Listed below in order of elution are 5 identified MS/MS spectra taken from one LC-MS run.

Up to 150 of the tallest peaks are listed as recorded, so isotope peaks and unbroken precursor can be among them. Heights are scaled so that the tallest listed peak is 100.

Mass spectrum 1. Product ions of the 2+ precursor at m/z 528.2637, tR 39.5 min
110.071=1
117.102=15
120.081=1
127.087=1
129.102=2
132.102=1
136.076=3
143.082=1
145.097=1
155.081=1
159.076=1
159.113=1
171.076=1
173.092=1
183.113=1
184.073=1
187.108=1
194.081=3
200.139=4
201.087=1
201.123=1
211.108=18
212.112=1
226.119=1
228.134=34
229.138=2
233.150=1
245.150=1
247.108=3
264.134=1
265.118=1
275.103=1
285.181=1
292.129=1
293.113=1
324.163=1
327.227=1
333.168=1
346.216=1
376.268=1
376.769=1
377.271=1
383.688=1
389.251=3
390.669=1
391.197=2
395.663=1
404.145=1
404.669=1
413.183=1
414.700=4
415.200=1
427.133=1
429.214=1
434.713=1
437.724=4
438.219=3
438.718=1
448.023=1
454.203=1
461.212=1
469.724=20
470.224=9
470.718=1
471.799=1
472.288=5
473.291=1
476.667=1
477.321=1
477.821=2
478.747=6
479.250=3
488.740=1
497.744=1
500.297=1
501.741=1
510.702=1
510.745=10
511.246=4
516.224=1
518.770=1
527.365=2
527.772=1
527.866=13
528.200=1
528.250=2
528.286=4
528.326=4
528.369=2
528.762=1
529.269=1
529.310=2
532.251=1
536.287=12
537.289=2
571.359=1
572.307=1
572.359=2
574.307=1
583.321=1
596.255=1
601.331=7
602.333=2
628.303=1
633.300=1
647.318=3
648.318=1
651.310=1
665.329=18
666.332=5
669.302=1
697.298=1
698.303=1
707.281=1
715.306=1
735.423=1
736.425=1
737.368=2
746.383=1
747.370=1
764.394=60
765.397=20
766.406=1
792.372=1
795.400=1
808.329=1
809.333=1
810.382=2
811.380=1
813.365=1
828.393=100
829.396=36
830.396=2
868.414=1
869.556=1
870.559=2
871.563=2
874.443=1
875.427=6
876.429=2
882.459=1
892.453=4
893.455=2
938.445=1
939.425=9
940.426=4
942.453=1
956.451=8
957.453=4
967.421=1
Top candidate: VQYEM(+15.99)RTL
Confidence in the match: confident
Mods: oxidation on M5
Marked peaks: [(132.102, "y1"), (233.150, "y2"), (389.251, "y3"), (536.287, "y4"), (665.329, "y5"), (333.168, "y5 2+"), (828.393, "y6"), (414.700, "y6 2+"), (956.451, "y7"), (228.134, "b2"), (391.197, "b3"), (472.288, "y4-CH4SO"), (601.331, "y5-CH4SO"), (647.318, "y5-H2O"), (324.163, "y5-H2O 2+"), (764.394, "y6-CH4SO"), (810.382, "y6-H2O"), (892.453, "y7-CH4SO"), (938.445, "y7-H2O"), (939.425, "y7-NH3"), (469.724, "y7-H2O 2+"), (211.108, "b2-NH3"), (454.203, "b7-NH3 2+"), (200.139, "a2"), (264.134, "internal QY-CO"), (265.118, "internal YE-CO"), (275.103, "internal YE-H2O"), (292.129, "internal QY"), (293.113, "internal YE"), (136.076, "immonium Y"), (212.112, "b2-NH3 M+1"), (229.138, "b2 M+1"), (415.200, "y6 2+ M+1"), (470.224, "y7-H2O 2+ M+1"), (473.291, "y4-CH4SO M+1"), (537.289, "y4 M+1"), (602.333, "y5-CH4SO M+1"), (648.318, "y5-H2O M+1"), (666.332, "y5 M+1"), (765.397, "y6-CH4SO M+1"), (766.406, "y6-CH4SO M+2"), (811.380, "y6-H2O M+1"), (829.396, "y6 M+1"), (830.396, "y6 M+2"), (893.455, "y7-CH4SO M+1"), (940.426, "y7-NH3 M+1"), (957.453, "y7 M+1")]

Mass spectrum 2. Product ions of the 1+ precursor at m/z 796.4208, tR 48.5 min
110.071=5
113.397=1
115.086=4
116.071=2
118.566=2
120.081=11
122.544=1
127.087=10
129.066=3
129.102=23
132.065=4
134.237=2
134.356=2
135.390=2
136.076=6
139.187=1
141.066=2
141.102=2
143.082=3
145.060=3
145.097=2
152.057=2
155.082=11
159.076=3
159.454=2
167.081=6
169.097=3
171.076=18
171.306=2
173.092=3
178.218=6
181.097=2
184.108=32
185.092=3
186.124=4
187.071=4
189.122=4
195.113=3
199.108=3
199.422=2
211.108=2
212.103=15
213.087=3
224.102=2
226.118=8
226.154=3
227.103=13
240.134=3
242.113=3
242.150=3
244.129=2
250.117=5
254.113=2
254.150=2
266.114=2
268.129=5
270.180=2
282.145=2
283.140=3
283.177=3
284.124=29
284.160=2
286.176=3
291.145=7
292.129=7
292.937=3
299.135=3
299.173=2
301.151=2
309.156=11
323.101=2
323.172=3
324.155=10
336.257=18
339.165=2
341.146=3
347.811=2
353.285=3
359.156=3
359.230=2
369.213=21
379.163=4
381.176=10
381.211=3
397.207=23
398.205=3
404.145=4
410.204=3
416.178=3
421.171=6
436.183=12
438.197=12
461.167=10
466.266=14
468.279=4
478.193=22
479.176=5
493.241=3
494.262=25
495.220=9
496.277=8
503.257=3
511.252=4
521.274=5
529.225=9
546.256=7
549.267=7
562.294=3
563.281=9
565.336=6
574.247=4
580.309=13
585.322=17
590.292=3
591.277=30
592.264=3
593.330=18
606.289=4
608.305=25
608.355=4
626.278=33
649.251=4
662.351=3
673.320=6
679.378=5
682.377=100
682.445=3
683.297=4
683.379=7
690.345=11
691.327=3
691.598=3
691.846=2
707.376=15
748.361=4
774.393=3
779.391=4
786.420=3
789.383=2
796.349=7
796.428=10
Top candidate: NPPEGIVA
Confidence in the match: confident
Mods: none
Marked peaks: [(189.122, "y2"), (359.230, "y4"), (585.322, "y6"), (682.377, "y7"), (212.103, "b2"), (309.156, "b3"), (438.197, "b4"), (495.220, "b5"), (608.305, "b6"), (707.376, "b7"), (421.171, "b4-NH3"), (478.193, "b5-NH3"), (590.292, "b6-H2O"), (591.277, "b6-NH3"), (690.345, "b7-NH3"), (184.108, "a2"), (410.204, "a4"), (580.309, "a6"), (679.378, "a7"), (779.391, "parent-NH3"), (266.114, "internal PEG-H2O"), (270.180, "internal GIV"), (284.124, "internal PEG"), (324.155, "internal PPE"), (381.176, "internal PPEG"), (397.207, "internal PEGI"), (494.262, "internal PPEGI"), (496.277, "internal PEGIV"), (593.330, "internal PPEGIV"), (683.379, "y7 M+1")]

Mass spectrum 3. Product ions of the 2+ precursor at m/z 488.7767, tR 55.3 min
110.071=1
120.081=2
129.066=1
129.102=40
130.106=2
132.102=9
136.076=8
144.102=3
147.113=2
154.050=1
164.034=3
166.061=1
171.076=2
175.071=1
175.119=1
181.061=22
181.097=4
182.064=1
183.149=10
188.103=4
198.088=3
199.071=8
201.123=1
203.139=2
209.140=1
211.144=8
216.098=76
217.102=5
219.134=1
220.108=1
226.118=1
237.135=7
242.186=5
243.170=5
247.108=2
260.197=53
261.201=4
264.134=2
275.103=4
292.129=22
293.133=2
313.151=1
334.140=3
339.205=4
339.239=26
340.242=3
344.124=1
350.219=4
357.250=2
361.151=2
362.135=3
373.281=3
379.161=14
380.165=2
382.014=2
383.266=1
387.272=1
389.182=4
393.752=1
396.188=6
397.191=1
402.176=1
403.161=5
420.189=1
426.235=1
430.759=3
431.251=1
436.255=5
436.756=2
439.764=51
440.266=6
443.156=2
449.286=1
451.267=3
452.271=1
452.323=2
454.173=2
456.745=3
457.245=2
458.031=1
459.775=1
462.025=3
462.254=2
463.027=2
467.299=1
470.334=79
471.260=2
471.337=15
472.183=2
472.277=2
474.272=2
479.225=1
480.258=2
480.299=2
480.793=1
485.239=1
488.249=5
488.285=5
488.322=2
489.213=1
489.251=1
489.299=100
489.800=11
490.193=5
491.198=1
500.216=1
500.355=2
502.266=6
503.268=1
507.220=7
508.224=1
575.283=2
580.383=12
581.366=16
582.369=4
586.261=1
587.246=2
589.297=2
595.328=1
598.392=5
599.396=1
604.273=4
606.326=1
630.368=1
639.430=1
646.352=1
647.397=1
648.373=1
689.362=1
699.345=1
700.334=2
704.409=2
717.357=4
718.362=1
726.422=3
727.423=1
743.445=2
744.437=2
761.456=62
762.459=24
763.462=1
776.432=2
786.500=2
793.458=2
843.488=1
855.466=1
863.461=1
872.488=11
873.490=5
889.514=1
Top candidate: SQYQPIKL
Confidence in the match: confident
Mods: none
Marked peaks: [(132.102, "y1"), (260.197, "y2"), (373.281, "y3"), (470.334, "y4"), (598.392, "y5"), (761.456, "y6"), (889.514, "y7"), (216.098, "b2"), (379.161, "b3"), (507.220, "b4"), (604.273, "b5"), (717.357, "b6"), (242.186, "y2-H2O"), (243.170, "y2-NH3"), (452.323, "y4-H2O"), (581.366, "y5-NH3"), (872.488, "y7-NH3"), (198.088, "b2-H2O"), (199.071, "b2-NH3"), (361.151, "b3-H2O"), (362.135, "b3-NH3"), (586.261, "b5-H2O"), (587.246, "b5-NH3"), (699.345, "b6-H2O"), (700.334, "b6-NH3"), (188.103, "a2"), (479.225, "a4"), (689.362, "a6"), (183.149, "internal PI-CO"), (211.144, "internal PI"), (226.118, "internal QP"), (264.134, "internal QY-CO"), (292.129, "internal QY"), (339.205, "internal QPI"), (339.239, "internal PIK"), (389.182, "internal YQP"), (420.189, "internal QYQ"), (467.299, "internal QPIK"), (502.266, "internal YQPI"), (136.076, "immonium Y"), (217.102, "b2 M+1"), (261.201, "y2 M+1"), (293.133, "internal QY M+1"), (340.242, "internal PIK M+1"), (380.165, "b3 M+1"), (471.337, "y4 M+1"), (503.268, "internal YQPI M+1"), (508.224, "b4 M+1"), (582.369, "y5-NH3 M+1"), (599.396, "y5 M+1"), (718.362, "b6 M+1"), (762.459, "y6 M+1"), (763.462, "y6 M+2"), (873.490, "y7-NH3 M+1")]

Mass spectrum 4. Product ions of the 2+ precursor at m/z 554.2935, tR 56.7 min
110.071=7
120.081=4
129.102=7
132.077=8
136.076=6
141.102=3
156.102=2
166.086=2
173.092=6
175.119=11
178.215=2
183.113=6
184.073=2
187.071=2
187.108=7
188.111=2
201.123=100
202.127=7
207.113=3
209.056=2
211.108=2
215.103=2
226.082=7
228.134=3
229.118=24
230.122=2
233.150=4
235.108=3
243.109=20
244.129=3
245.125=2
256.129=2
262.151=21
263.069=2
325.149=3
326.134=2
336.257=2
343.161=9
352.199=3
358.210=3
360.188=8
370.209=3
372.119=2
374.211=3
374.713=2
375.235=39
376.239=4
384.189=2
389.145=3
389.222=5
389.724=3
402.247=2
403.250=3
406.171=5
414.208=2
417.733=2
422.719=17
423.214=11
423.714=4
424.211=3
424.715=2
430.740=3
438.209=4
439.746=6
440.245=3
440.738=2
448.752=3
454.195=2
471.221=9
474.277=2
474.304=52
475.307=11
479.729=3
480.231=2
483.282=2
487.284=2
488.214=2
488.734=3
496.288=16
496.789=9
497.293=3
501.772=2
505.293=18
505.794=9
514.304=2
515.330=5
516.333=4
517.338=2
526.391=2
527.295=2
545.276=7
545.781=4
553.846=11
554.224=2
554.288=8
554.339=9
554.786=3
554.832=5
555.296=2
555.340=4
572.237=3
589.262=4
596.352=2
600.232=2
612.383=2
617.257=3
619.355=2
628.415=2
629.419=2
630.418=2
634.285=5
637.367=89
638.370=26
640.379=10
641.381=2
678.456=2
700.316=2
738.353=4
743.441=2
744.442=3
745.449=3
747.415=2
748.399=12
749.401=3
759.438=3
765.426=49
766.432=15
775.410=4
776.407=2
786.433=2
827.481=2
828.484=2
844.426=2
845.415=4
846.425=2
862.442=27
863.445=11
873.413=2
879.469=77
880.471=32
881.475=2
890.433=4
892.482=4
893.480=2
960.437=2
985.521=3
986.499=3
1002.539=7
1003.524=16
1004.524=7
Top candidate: DLNQYVLSR
Confidence in the match: confident
Mods: none
Marked peaks: [(175.119, "y1"), (262.151, "y2"), (375.235, "y3"), (474.304, "y4"), (637.367, "y5"), (765.426, "y6"), (879.469, "y7"), (229.118, "b2"), (343.161, "b3"), (471.221, "b4"), (634.285, "b5"), (245.125, "y2-NH3"), (358.210, "y3-NH3"), (619.355, "y5-H2O"), (747.415, "y6-H2O"), (748.399, "y6-NH3"), (374.211, "y6-H2O 2+"), (862.442, "y7-NH3"), (211.108, "b2-H2O"), (325.149, "b3-H2O"), (326.134, "b3-NH3"), (454.195, "b4-NH3"), (617.257, "b5-NH3"), (201.123, "a2"), (228.134, "internal LN"), (243.109, "internal NQ"), (406.171, "internal NQY"), (136.076, "immonium Y"), (202.127, "a2 M+1"), (230.122, "b2 M+1"), (374.713, "y6-H2O 2+ M+1"), (376.239, "y3 M+1"), (475.307, "y4 M+1"), (638.370, "y5 M+1"), (749.401, "y6-NH3 M+1"), (766.432, "y6 M+1"), (863.445, "y7-NH3 M+1"), (880.471, "y7 M+1"), (881.475, "y7 M+2")]

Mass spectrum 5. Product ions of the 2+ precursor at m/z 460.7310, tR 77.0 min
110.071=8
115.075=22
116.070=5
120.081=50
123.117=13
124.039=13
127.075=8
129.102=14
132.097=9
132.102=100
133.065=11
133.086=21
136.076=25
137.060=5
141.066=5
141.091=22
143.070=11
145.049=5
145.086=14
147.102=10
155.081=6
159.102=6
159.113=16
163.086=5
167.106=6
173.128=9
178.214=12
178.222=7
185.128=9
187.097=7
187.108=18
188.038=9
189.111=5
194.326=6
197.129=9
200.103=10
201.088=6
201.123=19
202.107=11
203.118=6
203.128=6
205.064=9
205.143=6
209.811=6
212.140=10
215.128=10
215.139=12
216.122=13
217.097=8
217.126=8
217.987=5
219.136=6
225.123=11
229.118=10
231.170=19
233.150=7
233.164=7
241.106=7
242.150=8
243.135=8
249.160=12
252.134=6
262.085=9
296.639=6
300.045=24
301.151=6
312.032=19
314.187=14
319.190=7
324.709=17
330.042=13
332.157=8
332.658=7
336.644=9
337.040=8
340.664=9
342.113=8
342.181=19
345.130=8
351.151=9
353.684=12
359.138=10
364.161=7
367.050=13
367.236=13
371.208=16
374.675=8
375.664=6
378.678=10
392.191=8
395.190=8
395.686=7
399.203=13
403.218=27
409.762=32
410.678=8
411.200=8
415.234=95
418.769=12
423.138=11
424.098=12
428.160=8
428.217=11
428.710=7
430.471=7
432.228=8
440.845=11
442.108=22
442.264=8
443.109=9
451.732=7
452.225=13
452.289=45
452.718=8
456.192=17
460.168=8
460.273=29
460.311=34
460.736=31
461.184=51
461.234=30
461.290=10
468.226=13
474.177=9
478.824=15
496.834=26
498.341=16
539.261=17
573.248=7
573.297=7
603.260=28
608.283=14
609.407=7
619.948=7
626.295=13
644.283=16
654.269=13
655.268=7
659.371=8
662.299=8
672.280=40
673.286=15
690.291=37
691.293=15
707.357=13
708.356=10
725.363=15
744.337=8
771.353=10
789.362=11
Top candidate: GM(+15.99)GPPFSVI
Confidence in the match: confident
Mods: oxidation on M2
Marked peaks: [(132.102, "y1"), (231.170, "y2"), (659.371, "y6"), (205.064, "b2"), (262.085, "b3"), (359.138, "b4"), (456.192, "b5"), (603.260, "b6"), (690.291, "b7"), (789.362, "b8"), (141.066, "b2-CH4SO"), (392.191, "b5-CH4SO"), (539.261, "b6-CH4SO"), (626.295, "b7-CH4SO"), (672.280, "b7-H2O"), (725.363, "b8-CH4SO"), (771.353, "b8-H2O"), (662.299, "a7"), (252.134, "internal GPP"), (342.181, "internal PPF"), (399.203, "internal GPPF"), (120.081, "immonium F"), (673.286, "b7-H2O M+1"), (691.293, "b7 M+1")]

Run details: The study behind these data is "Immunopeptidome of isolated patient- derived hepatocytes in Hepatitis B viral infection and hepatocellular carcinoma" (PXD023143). Sample organism: Homo sapiens. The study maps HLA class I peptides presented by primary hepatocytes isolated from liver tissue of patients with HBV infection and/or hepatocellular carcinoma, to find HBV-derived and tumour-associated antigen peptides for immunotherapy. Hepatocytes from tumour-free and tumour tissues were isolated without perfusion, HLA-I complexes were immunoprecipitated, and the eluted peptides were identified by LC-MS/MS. Experimental condition: extract: HLA-I bound peptides (immunoprecipitation). Protease digestion: not performed. Instrument and fragmentation method: Orbitrap Fusion Lumos, HCD.